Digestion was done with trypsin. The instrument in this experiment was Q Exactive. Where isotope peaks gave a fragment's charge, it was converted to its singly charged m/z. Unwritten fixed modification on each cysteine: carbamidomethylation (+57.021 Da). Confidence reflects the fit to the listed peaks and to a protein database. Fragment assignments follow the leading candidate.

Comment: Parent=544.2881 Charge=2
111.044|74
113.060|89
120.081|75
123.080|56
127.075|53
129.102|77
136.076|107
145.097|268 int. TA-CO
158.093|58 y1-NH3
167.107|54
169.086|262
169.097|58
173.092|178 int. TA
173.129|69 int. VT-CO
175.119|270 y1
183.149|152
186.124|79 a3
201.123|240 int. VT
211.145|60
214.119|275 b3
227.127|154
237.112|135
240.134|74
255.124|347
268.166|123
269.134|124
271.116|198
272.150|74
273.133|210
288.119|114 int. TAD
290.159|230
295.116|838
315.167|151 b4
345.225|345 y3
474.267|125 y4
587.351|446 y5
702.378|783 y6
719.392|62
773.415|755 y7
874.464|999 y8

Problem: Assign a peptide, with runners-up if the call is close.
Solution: GGVTADLEGLR, probability 90%